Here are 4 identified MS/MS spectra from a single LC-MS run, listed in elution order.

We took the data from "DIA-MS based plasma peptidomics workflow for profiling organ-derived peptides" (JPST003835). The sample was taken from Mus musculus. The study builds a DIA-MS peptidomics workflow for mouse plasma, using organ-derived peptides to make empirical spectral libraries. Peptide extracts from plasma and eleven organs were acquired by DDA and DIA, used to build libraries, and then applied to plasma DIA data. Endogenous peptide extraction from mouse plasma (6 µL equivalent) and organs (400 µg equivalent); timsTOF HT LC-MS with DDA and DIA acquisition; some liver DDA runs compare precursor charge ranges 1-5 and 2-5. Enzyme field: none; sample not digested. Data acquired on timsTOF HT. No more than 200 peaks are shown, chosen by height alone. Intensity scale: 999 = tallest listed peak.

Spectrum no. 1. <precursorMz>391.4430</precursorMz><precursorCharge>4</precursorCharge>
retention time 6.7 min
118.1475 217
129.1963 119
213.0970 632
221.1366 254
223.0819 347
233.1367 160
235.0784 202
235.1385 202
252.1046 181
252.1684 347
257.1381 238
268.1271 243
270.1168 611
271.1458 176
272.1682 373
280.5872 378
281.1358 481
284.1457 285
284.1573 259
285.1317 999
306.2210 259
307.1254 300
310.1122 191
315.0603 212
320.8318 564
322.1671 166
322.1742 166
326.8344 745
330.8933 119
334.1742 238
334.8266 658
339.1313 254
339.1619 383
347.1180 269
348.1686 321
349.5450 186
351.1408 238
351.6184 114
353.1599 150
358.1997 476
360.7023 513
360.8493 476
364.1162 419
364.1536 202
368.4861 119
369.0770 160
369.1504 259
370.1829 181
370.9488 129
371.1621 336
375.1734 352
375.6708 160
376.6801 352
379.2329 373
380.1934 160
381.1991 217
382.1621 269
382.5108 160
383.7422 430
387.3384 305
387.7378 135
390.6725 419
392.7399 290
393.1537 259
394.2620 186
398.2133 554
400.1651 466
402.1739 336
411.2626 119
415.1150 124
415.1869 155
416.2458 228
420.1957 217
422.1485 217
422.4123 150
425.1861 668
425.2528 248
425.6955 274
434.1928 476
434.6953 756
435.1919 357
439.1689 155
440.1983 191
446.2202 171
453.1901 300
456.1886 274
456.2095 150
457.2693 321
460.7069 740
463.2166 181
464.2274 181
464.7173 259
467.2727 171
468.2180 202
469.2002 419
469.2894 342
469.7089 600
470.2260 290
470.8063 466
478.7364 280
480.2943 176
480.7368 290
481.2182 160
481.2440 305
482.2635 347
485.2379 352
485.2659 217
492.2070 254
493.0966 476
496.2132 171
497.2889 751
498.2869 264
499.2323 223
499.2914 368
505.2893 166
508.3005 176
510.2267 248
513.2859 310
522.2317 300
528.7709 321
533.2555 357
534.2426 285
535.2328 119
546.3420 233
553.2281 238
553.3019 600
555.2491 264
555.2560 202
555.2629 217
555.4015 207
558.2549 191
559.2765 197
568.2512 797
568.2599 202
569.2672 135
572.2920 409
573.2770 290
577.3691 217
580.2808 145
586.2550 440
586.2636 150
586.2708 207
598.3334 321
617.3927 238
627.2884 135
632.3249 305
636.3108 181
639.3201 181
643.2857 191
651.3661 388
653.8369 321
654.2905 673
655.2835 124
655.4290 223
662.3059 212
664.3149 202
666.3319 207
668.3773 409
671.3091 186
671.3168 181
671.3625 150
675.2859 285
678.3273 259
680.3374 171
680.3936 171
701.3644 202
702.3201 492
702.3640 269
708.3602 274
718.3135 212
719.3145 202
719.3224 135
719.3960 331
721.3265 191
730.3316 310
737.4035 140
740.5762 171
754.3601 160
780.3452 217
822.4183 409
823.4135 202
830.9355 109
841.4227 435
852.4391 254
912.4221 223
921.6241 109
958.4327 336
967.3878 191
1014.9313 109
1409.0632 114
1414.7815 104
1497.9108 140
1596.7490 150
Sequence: HFDVSHGSAQVKGHG
Confidence: very strong
Mods: none; Chemical formula: C67H99N23O21; Cleavages seen: 11 of 14; Order not shown by the fragments: H1-F2, H6-G7, H14-G15
Fragment assignments: 213.0970 -> y(2), 270.1168 -> y(3), 398.2133 -> y(4), 497.2889 -> y(5), 285.1317 -> b(2), 400.1651 -> b(3), 499.2323 -> b(4), 586.2550 -> b(5), 780.3452 -> b(7), 434.1928 -> b(8) 2+, 469.7089 -> b(9) 2+, 822.4183 -> y(9)-H2O, 480.7368 -> y(10)-NH3 2+, 481.2182 -> b(4)-H2O, 568.2512 -> b(5)-H2O, 353.1599 -> b(6)-H2O 2+, 425.1861 -> b(8)-H2O 2+, 460.7069 -> b(9)-H2O 2+, 257.1381 -> a(2), 369.1504 -> internal SHGS

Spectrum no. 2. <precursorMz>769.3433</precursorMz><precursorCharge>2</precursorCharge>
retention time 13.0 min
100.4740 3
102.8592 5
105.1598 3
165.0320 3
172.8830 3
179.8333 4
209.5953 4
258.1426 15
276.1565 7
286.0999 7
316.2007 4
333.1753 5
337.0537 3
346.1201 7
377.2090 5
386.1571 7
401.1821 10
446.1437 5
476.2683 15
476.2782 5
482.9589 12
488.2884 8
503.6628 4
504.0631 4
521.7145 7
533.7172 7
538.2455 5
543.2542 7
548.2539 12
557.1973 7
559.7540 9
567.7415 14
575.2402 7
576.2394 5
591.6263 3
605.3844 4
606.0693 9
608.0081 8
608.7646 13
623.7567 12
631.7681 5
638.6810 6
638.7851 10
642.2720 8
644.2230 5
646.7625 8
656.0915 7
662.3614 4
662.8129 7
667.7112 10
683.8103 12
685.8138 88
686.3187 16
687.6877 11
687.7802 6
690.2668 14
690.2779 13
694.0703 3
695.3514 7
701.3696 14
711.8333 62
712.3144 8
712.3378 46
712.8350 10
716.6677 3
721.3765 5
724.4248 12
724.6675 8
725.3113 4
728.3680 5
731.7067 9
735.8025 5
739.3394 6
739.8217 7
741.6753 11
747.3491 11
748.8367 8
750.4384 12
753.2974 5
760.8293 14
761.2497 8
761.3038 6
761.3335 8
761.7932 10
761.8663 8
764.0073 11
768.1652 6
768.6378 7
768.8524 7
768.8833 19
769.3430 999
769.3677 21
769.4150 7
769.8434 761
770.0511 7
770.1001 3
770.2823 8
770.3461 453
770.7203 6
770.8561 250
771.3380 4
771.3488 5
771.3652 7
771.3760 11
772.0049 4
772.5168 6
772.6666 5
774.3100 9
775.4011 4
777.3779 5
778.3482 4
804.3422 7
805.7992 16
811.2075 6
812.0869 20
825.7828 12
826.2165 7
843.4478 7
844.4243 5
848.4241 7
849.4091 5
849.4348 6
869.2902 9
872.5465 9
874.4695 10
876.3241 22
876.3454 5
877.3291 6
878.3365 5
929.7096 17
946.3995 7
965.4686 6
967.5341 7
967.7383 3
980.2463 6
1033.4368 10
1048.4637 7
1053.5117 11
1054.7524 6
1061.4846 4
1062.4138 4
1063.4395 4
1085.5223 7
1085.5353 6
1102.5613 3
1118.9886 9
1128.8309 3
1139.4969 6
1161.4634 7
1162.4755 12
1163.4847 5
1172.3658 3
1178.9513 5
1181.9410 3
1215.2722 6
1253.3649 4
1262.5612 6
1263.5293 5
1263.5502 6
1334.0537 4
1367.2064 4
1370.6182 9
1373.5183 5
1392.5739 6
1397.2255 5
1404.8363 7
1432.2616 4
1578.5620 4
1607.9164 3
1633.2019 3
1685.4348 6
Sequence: DERSSDADWVTEK
Confidence: very strong
Mods: none; Chemical formula: C63H96N18O27; Cleavages seen: 9 of 12; Order not shown by the fragments: E2-R3, E12-K13
Fragment assignments: 276.1565 -> y(2), 377.2090 -> y(3), 476.2683 -> y(4), 662.3614 -> y(5), 777.3779 -> y(6), 848.4241 -> y(7), 711.8333 -> y(12) 2+, 401.1821 -> b(3), 575.2402 -> b(5), 690.2668 -> b(6), 761.3038 -> b(7), 876.3241 -> b(8), 1062.4138 -> b(9), 1161.4634 -> b(10), 631.7681 -> b(11) 2+, 258.1426 -> y(2)-H2O, 946.3995 -> y(8)-NH3, 1033.4368 -> y(9)-NH3, 638.7851 -> y(11)-NH3 2+, 687.7802 -> b(12)-NH3 2+, 760.8293 -> precursor-NH3 2+, 769.3430 -> precursor 2+, 576.2394 -> b(5) iso1, 712.3378 -> y(12) 2+ iso1, 712.8350 -> y(12) 2+ iso2, 761.3335 -> precursor-NH3 2+ iso1, 769.8434 -> precursor 2+ iso1, 849.4348 -> y(7) iso1, 877.3291 -> b(8) iso1, 878.3365 -> b(8) iso2

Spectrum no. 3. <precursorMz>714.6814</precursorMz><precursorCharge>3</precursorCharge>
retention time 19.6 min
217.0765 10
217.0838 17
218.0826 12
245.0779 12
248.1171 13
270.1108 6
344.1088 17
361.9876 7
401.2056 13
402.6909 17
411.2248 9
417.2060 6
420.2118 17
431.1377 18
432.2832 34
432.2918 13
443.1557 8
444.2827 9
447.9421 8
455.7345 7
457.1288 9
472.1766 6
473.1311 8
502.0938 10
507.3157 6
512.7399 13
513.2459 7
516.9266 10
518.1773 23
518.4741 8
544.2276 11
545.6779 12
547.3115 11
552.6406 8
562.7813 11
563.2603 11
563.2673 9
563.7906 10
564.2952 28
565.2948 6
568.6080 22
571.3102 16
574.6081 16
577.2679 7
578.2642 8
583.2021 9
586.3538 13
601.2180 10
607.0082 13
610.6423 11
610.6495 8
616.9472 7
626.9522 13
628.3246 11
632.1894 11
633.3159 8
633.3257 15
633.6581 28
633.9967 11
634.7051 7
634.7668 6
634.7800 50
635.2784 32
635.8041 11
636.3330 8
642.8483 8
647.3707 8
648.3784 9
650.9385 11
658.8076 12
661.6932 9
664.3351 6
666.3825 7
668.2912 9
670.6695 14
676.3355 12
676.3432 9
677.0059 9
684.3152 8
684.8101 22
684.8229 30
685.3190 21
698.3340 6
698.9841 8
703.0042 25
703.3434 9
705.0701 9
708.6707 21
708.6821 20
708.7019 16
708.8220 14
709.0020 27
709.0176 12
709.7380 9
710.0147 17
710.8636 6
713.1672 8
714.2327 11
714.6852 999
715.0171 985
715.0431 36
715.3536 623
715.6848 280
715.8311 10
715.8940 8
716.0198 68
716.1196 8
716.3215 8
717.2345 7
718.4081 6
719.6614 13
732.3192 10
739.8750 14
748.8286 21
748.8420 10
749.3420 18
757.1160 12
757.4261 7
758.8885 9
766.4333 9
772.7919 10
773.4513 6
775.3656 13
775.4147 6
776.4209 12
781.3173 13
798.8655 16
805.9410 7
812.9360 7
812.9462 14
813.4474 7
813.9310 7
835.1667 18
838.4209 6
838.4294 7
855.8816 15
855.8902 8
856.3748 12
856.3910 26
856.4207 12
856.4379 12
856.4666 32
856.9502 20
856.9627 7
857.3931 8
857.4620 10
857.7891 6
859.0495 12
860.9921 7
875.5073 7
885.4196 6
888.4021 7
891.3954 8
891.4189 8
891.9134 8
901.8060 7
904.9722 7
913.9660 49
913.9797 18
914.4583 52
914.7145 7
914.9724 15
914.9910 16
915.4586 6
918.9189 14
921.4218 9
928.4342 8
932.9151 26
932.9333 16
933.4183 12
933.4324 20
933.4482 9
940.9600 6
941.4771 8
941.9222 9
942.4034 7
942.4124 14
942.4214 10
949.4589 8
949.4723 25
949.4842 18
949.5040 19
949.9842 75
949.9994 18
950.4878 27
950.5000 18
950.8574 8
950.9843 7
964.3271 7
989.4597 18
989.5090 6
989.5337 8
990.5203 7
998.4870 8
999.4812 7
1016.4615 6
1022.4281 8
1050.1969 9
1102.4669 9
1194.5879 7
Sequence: DEADSTLRQHDVEVDATLK
Confidence: very strong
Mods: none; Chemical formula: C88H144N26O36; Cleavages seen: 17 of 18; Source protein: Collagen alpha-1(II) chain (Col2a1, P28481); Species: Mus musculus; Order not shown by the fragments: T6-L7
Fragment assignments: 432.2832 -> y(4), 547.3115 -> y(5), 775.4147 -> y(7), 989.5090 -> y(9), 812.9462 -> y(14) 2+, 856.4666 -> y(15) 2+, 913.9660 -> y(16) 2+, 949.4842 -> y(17) 2+, 633.3257 -> y(17) 3+, 676.3432 -> y(18) 3+, 245.0779 -> b(2), 431.1377 -> b(4), 518.1773 -> b(5), 732.3192 -> b(7), 888.4021 -> b(8), 1016.4615 -> b(9), 577.2679 -> b(10) 2+, 634.7800 -> b(11) 2+, 684.3152 -> b(12) 2+, 748.8286 -> b(13) 2+, 855.8816 -> b(15) 2+, 891.3954 -> b(16) 2+, 941.9222 -> b(17) 2+, 998.4870 -> b(18) 2+, 757.4261 -> y(7)-H2O, 904.9722 -> y(16)-H2O 2+, 940.9600 -> y(17)-NH3 2+, 601.2180 -> b(6)-H2O, 932.9151 -> b(17)-H2O 2+, 989.4597 -> b(18)-H2O 2+, 217.0838 -> a(2), 708.6821 -> precursor-H2O 3+, 714.6852 -> precursor 3+, 401.2056 -> internal DATL, 633.6581 -> y(17) 3+ iso1, 633.9967 -> y(17) 3+ iso2, 635.2784 -> b(11) 2+ iso1, 715.0171 -> precursor 3+ iso1, 715.3536 -> precursor 3+ iso2, 715.6848 -> precursor 3+ iso3, 813.4474 -> y(14) 2+ iso1, 856.3910 -> b(15) 2+ iso1, 856.9627 -> y(15) 2+ iso1, 857.4620 -> y(15) 2+ iso2, 933.4183 -> b(17)-H2O 2+ iso1, 942.4214 -> b(17) 2+ iso1, 990.5203 -> y(9) iso1

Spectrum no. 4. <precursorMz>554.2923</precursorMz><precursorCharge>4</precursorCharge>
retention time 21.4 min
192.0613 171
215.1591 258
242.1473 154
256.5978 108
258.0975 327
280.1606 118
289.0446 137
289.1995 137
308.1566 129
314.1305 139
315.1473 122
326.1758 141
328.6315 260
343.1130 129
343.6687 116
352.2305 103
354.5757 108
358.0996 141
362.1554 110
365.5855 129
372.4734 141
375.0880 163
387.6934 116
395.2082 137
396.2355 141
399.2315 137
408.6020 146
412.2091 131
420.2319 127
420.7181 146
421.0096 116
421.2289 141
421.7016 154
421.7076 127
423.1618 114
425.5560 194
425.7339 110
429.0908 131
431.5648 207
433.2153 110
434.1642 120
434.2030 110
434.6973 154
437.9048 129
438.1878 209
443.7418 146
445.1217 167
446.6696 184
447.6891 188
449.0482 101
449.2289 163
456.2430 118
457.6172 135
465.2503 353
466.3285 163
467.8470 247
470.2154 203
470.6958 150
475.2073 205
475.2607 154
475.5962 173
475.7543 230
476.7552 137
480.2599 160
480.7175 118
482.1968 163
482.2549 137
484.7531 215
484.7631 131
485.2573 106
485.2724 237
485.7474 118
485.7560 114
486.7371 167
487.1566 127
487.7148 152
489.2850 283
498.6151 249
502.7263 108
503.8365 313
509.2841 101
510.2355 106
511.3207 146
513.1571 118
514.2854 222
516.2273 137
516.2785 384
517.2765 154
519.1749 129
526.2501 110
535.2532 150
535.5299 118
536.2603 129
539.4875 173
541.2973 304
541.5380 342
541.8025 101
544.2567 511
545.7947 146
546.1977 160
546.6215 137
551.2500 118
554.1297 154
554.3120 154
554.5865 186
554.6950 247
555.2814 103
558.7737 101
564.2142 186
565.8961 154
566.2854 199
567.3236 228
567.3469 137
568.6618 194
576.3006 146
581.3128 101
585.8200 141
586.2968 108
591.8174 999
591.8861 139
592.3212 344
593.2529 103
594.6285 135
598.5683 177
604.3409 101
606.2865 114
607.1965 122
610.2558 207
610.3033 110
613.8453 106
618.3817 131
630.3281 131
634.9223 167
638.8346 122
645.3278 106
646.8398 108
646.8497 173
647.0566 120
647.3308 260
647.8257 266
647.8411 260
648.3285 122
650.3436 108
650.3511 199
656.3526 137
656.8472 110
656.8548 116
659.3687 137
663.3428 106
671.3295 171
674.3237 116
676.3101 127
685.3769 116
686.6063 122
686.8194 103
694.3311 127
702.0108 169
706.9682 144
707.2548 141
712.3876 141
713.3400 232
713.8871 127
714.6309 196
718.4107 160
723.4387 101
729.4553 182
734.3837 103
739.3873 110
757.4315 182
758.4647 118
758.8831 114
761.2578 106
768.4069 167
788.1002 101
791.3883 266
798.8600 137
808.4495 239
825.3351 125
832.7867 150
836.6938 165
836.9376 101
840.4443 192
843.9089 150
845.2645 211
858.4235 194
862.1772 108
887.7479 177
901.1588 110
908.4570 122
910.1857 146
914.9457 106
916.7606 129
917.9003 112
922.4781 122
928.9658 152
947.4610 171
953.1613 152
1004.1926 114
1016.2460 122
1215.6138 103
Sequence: QIKYEELQTLAGKHGDDLR
Confidence: strong
Mods: none; Chemical formula: C96H156N28O32; Cleavages seen: 7 of 18; Source protein: Keratin, type II cytoskeletal 8 (Krt8, P11679); Species: Mus musculus; Order not shown by the fragments: Q1-I2, K3-E6, L7-Q8, K13-R19
Fragment assignments: 840.4443 -> y(7), 420.7181 -> y(7) 2+, 449.2289 -> y(8) 2+, 484.7531 -> y(9) 2+, 541.2973 -> y(10) 2+, 591.8174 -> y(11) 2+, 712.3876 -> y(13) 2+, 475.2607 -> y(13) 3+, 242.1473 -> b(2), 791.3883 -> b(6), 659.3687 -> b(11) 2+, 694.3311 -> y(6)-H2O, 412.2091 -> y(7)-NH3 2+, 646.8497 -> y(12)-H2O 2+, 647.3308 -> y(12)-NH3 2+, 768.4069 -> y(14)-NH3 2+, 352.2305 -> b(3)-H2O, 516.2785 -> b(4)-NH3, 645.3278 -> b(5)-NH3, 387.6934 -> b(6)-NH3 2+, 443.7418 -> b(7)-H2O 2+, 558.7737 -> b(9)-NH3 2+, 650.3511 -> b(11)-H2O 2+, 475.5962 -> y(13) 3+ iso1, 485.2573 -> y(9) 2+ iso1, 485.7560 -> y(9) 2+ iso2, 541.8025 -> y(10) 2+ iso1, 592.3212 -> y(11) 2+ iso1